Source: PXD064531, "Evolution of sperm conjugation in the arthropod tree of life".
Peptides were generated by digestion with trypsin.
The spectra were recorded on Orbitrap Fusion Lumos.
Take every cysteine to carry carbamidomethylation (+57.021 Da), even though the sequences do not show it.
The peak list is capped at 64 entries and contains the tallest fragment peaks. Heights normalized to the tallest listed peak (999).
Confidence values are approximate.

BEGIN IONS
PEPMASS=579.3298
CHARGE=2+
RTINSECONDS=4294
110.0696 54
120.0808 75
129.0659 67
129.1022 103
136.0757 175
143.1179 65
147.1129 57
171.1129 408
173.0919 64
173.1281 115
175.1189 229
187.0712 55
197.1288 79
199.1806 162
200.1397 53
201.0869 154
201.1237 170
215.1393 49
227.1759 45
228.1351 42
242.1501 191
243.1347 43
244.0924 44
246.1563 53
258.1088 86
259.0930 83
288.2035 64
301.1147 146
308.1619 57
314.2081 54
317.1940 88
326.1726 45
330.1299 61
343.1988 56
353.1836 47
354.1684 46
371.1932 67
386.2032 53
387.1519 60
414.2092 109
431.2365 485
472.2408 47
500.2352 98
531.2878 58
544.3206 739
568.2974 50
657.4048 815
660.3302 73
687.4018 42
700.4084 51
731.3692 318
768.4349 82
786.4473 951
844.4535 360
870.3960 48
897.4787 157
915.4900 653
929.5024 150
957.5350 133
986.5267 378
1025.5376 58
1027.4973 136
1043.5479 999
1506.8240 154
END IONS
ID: SLILAENELR
Reliability: very strong
Mods: none | Formula: C50H88N14O17 | Theoretical neutral mass: 1156.6452 Da | Error: -0.1 ppm | Explained intensity: 15% | Cleavages seen: 7 of 9 | From protein: LRRCT domain-containing protein (g.28857, A0A1B6FJK1) | Location: 290-299 | Precursor neutral mass: 1156.645 Da
Fragment matches:
173.1281,a2
175.1189,y1
201.1237,b2
288.2035,y2
314.2081,b3
531.2878,y4
660.3302,y5
731.3692,y6
844.4535,y7
957.5350,y8
Likely interfering peptide: LGAEELINAAR (2+, m/z 578.82): b2 171.1129, b3 242.1501, y2 246.1563, y3 317.1940, b4 371.1932, y4 431.2365, b5 500.2352, y5 544.3206, y6 657.4048, y7 786.4473, y8 915.4900, y9 986.5267, y10 1043.5479